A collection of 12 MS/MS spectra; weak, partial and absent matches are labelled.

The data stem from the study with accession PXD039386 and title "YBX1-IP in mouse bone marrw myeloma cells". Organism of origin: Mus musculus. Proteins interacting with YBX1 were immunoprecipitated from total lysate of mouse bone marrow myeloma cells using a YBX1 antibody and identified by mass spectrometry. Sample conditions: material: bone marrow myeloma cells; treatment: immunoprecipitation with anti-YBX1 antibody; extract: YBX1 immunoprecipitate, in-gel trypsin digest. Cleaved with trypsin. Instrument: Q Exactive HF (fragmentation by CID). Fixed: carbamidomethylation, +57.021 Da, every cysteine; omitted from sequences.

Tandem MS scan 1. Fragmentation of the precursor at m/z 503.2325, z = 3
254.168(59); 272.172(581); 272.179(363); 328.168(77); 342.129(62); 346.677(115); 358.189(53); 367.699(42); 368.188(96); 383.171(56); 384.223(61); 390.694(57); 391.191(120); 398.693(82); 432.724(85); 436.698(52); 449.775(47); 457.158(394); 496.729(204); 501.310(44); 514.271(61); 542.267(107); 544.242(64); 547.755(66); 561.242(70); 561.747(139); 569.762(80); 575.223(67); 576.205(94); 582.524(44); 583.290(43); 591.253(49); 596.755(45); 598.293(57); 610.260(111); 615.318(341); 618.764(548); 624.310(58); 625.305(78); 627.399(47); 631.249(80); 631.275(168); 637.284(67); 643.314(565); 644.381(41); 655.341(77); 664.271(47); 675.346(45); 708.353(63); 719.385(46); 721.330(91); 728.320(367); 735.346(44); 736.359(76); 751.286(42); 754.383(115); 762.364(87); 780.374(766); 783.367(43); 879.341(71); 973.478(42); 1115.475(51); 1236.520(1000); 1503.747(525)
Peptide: NSRPSTHPDEDPR, probability 0.99
Formula: C60H94N22O24; Share of listed intensity explained: 58%; Protein match: BRISC complex subunit Abraxas 2 (Abraxas2, Q3TCJ1); Taxon: Mus musculus; Order not shown by the fragments: N1-S5, E10-D11, P12-R13
Fragment assignments: 1236.520 (b11), 780.374 (b7), 272.172 (y2), 643.314 (b6), 618.764 (b11^2), 457.158 (int. PDED), 728.320 (y6), 615.318 (a6), 496.729 (b9^2), 631.275 (y5), 542.267 (b5), 762.364 (b7-H2O), 625.305 (b6-H2O), 342.129 (int. PDE), 514.271 (a5), 390.694 (b7^2)

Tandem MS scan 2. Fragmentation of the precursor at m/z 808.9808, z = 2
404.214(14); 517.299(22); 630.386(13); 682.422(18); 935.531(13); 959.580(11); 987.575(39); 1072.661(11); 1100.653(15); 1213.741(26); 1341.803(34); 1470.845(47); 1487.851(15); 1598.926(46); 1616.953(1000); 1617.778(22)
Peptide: ALEVIRPAHILQEK, probability 0.90
Formula: C73H125N21O20; Share of listed intensity explained: 94%; Protein match: Eukaryotic translation initiation factor 3 subunit A (Eif3a, P23116); Taxon: Mus musculus; Order not shown by the fragments: A1-R6, P7-H9
Fragment assignments: 1616.953 (precursor), 1470.845 (b13), 987.575 (b9), 1341.803 (b12), 1213.741 (b11), 517.299 (y4), 682.422 (b6), 1100.653 (b10), 404.214 (y3), 935.531 (y8), 630.386 (y5), 1072.661 (a10), 959.580 (a9)

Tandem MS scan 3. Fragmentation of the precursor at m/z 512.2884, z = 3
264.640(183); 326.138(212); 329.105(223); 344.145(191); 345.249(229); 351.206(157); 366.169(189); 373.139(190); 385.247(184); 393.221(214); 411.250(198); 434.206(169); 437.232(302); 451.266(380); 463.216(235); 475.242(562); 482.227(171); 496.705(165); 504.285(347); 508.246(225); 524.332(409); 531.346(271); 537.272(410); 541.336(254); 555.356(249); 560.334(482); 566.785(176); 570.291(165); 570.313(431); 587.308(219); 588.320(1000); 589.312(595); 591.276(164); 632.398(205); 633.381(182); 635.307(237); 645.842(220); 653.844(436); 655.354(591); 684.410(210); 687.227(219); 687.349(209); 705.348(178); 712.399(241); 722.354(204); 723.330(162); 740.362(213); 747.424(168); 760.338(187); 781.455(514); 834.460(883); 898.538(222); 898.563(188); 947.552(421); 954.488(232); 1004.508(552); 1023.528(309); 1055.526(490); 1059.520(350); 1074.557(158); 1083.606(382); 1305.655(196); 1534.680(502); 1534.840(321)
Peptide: LLHSHISDTSVVVK, probability 0.99
Formula: C68H115N19O21; Share of listed intensity explained: 31%; Protein match: Keratin, type II cuticular 87 (Krt87, Q6IMF0); Taxon: Mus musculus; Order not shown by the fragments: L1-S4, S10-V11, V12-K14
Fragment assignments: 588.320 (b5), 834.460 (y8), 475.242 (int. LHSH), 1004.508 (b9), 570.313 (b5-H2O), 947.552 (y9), 537.272 (b10-H2O^2), 451.266 (b4), 531.346 (y5), 345.249 (y3), 645.842 (y12-H2O^2), 632.398 (y6), 747.424 (y7), 351.206 (b6^2)

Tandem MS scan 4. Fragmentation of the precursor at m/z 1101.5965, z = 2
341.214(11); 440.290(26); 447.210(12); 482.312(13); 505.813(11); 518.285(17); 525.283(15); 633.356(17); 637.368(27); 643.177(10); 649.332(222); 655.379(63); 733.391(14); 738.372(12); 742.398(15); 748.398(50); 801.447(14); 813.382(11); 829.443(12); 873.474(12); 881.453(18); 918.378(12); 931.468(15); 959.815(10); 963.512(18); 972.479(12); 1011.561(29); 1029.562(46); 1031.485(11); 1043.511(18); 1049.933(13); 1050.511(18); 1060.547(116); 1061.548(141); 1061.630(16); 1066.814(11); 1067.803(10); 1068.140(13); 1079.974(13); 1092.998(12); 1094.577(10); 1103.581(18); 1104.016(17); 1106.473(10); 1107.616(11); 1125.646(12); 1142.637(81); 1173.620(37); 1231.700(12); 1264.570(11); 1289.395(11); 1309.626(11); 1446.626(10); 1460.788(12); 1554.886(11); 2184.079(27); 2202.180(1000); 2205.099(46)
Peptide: VGLGISQSSSLLPSQVPFETR, probability 0.90
Formula: C97H160N26O32; Share of listed intensity explained: 77%; Protein match: Phosphatidylinositol-3,5-bisphosphate 3-phosphatase MTMR3 (Mtmr3, Q8K296); Taxon: Mus musculus; Order not shown by the fragments: V1-I5, S6-Q7, S10-L11, P13-Q15, P17-R21
Fragment assignments: 2202.180 (precursor), 649.332 (y5), 1061.548 (y9 13C), 1060.547 (y9), 1142.637 (b12), 655.379 (b7), 748.398 (y6), 1029.562 (b11), 1173.620 (y10), 1011.561 (b11-H2O), 637.368 (b7-H2O), 440.290 (b5), 1043.511 (y9-NH3), 742.398 (b8), 801.447 (a9), 1460.788 (y13), 829.443 (b9)

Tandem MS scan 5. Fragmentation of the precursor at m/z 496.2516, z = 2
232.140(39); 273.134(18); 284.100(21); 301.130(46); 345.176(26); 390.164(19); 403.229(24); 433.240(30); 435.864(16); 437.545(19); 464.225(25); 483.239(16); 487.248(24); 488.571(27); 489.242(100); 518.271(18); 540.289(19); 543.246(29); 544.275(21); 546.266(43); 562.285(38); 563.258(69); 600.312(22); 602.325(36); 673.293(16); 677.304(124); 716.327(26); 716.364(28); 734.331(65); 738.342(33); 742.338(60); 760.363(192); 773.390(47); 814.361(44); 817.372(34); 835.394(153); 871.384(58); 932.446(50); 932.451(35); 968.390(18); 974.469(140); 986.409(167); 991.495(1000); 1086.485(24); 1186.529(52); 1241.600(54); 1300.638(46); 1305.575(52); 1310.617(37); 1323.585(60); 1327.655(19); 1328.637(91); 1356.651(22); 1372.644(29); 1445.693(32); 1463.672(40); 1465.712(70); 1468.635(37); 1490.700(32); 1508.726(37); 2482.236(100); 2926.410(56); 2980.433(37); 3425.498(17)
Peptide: RPYEVDGR, probability 0.90
Formula: C42H66N14O14; Share of listed intensity explained: 38%; Protein match: Scaffold attachment factor B1 (Safb, D3YXK2); Taxon: Mus musculus; Order not shown by the fragments: Y3-E4, V5-D6, G7-R8
Fragment assignments: 991.495 (precursor), 760.363 (b6), 835.394 (y7), 546.266 (b4), 232.140 (y2), 738.342 (y6), 487.248 (precursor-H2O^2), 518.271 (a4)

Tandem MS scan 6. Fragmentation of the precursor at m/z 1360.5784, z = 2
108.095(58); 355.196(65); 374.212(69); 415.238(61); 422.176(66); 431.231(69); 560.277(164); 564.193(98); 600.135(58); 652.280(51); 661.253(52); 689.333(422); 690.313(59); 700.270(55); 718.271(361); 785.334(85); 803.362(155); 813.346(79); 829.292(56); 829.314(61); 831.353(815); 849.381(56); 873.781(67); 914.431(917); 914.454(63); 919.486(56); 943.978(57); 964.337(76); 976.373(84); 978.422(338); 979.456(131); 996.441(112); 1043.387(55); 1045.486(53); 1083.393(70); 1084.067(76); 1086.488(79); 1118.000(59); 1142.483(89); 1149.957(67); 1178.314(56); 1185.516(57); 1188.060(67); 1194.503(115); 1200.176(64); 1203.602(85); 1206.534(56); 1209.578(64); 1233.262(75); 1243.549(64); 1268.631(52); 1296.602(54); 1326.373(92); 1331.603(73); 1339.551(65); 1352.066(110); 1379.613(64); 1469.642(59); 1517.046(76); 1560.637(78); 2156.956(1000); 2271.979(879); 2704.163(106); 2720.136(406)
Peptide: [Acetyl]-SGFDDPGIFYSDSFGGDPGAEEGQAR, probability 0.90
Formula: C118H162N30O45; Share of listed intensity explained: 66%; Protein match: DNA replication licensing factor MCM5 (Mcm5, P49718); Taxon: Mus musculus; Order not shown by the fragments: S1-D4, Y10-G15, G16-D17, P18-A20, Q24-R26
Fragment assignments: 2156.956 (y21), 914.431 (y9), 2271.979 (y22), 831.353 (b8), 689.333 (y6), 2720.136 (precursor), 718.271 (b7), 978.422 (b9), 560.277 (y5), 803.362 (a8), 1352.066 (precursor-NH3^2), 564.193 (b5), 1086.488 (y11), 813.346 (b8-H2O), 374.212 (y3), 431.231 (y4), 1185.516 (y23-NH3^2), 700.270 (b7-H2O), 661.253 (b6)

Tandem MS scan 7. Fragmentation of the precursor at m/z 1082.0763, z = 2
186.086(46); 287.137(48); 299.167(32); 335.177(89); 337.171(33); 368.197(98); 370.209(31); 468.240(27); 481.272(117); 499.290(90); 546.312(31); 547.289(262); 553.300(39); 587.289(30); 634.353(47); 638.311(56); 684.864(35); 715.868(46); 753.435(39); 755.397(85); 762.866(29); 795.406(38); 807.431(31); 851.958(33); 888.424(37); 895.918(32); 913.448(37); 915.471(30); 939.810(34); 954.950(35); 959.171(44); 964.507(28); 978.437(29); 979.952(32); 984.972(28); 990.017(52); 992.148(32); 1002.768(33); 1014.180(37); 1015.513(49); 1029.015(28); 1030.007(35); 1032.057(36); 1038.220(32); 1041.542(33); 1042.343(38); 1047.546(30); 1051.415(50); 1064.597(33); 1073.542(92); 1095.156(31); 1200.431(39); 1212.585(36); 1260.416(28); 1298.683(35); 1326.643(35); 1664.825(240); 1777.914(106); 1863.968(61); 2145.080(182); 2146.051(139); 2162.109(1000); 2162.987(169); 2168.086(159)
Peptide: NAISLPQLNQATYDSLVMGK, probability 0.90
Formula: C94H155N25O31S; Share of listed intensity explained: 22%; Protein match: Cdc42 effector protein 1 (Cdc42ep1, Q91W92); Taxon: Mus musculus; Order not shown by the fragments: N1-A2, P6-L8, Q10-D14, S15-V17, M18-K20
Fragment assignments: 1664.825 (y15), 481.272 (b5-H2O), 1777.914 (y16), 368.197 (b4-H2O), 1073.542 (precursor-NH3^2), 499.290 (b5), 335.177 (y3), 634.353 (y6), 186.086 (b2), 1212.585 (y11), 1326.643 (y12), 299.167 (b3)

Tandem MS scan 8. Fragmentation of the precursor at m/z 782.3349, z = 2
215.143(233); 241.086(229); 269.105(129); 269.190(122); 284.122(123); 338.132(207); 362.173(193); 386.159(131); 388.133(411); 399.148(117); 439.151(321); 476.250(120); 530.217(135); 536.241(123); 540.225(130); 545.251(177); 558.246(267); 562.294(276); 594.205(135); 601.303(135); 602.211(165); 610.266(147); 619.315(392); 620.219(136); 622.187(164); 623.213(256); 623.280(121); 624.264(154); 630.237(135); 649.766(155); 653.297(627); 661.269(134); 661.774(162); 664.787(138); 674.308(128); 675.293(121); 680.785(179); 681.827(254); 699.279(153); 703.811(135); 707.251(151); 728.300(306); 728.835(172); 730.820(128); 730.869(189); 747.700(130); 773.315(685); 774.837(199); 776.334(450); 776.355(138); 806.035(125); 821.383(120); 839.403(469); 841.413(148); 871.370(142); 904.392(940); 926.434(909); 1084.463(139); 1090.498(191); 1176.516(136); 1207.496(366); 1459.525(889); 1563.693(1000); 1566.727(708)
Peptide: EEESYSGYGSSVNR, probability 0.99
Formula: C64H94N18O28; Share of listed intensity explained: 32%; Order not shown by the fragments: G7-Y8, S10-R14
Fragment assignments: 926.434 (y9), 773.315 (precursor-H2O^2), 653.297 (y12^2), 839.403 (y8), 388.133 (b3), 619.315 (y6), 562.294 (y5), 241.086 (b2-H2O), 338.132 (int. SYS), 545.251 (y10^2), 707.251 (b6-H2O), 620.219 (b5-H2O), 1176.516 (y11), 601.303 (y6-H2O), 536.241 (y10-H2O^2), 821.383 (y8-H2O)

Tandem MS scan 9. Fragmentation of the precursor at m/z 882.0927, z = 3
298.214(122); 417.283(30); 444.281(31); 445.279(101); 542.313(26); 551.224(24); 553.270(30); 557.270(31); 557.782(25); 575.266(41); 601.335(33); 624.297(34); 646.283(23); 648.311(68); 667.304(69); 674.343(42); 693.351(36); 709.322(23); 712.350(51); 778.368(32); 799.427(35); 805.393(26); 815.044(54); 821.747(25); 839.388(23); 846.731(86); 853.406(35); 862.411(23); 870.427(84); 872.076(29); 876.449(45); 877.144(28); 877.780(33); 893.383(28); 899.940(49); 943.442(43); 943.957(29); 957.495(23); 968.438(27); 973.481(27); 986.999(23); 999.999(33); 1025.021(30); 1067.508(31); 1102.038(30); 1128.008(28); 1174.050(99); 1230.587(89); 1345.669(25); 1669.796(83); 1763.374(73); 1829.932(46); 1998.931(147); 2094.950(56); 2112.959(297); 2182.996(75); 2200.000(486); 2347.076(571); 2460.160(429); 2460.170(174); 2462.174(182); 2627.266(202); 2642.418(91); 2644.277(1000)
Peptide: ALLFSNNSQELHPDPFQAEDPFK, probability 0.90
Formula: C120H174N30O38; Share of listed intensity explained: 60%; Protein match: Epidermal growth factor receptor substrate 15-like 1 (Eps15l1, Q60902); Taxon: Mus musculus; Order not shown by the fragments: A1-L2, N7-Q9, E10-K23
Fragment assignments: 2644.277 (precursor), 2347.076 (y20), 2200.000 (y19), 2460.160 (y21), 2112.959 (y18), 1998.931 (y17), 298.214 (b3), 445.279 (b4), 1174.050 (y20^2), 1230.587 (y21^2), 1669.796 (y14), 2182.996 (y19-NH3), 2094.950 (y18-H2O), 957.495 (b9-H2O)

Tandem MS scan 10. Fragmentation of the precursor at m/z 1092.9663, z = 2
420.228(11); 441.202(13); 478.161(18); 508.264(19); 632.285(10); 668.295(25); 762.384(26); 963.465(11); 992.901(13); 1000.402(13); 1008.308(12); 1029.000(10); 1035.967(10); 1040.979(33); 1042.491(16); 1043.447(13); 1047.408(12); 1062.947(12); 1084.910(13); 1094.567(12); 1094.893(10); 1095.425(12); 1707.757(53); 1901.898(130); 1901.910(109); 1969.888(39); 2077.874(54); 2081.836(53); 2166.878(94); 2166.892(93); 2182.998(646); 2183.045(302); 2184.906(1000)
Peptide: TCTDPNSTESSENPTGSLCK, probability 0.60
Fragment assignments: 2184.906 (precursor), 1707.757 (y16), 762.384 (y7), 478.161 (b4), 420.228 (y3)

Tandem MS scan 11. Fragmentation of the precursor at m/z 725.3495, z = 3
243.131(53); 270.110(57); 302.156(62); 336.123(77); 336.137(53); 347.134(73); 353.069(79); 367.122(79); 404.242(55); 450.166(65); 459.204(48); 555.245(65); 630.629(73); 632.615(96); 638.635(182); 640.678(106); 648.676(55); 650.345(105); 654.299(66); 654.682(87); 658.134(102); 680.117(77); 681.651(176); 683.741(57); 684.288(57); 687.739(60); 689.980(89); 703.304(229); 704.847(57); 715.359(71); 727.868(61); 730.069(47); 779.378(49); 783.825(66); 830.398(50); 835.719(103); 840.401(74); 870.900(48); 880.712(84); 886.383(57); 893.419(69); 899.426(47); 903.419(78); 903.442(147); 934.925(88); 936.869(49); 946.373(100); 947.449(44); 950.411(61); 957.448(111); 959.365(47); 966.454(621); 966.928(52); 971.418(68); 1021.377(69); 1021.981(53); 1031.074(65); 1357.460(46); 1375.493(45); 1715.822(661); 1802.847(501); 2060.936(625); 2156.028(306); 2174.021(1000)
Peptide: IEESGTEEARPEGQAADEKK, probability 0.90
Formula: C88H144N26O38; Share of listed intensity explained: 49%; Protein match: SWI/SNF complex subunit SMARCC2 (Smarcc2, Q6PDG5); Taxon: Mus musculus; Order not shown by the fragments: G5-T6, A9-E18
Fragment assignments: 2174.021 (precursor), 1715.822 (y16), 2060.936 (y19), 966.454 (y18^2), 1802.847 (y17), 957.448 (y9-H2O), 650.345 (y12^2), 893.419 (y17-NH3^2), 950.411 (b18^2), 243.131 (b2), 1021.981 (y19-H2O^2), 779.378 (y14^2), 459.204 (b4)

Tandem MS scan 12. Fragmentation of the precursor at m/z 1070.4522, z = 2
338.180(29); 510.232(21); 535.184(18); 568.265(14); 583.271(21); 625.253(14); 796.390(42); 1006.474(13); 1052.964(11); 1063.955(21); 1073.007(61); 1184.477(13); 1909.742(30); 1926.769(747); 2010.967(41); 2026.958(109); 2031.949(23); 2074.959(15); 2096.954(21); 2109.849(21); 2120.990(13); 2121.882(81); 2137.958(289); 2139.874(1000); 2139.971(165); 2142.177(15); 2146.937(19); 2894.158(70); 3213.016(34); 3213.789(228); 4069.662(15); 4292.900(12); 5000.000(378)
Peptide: NVPQEDICEDSDIDGDYR, probability 0.90
Formula: C86H130N24O38S; Share of listed intensity explained: 54%; Protein match: Importin subunit alpha-3 (Kpna4, O35343); Taxon: Mus musculus; Order not shown by the fragments: N1-V2, P3-E5, D6-I7, E9-I13, G15-D16, Y17-R18
Fragment assignments: 2139.874 (precursor), 1926.769 (y16), 796.390 (b7), 1909.742 (y16-NH3), 338.180 (y2), 510.232 (y4), 583.271 (int. PQEDI), 625.253 (y5), 568.265 (b5), 1184.477 (y10)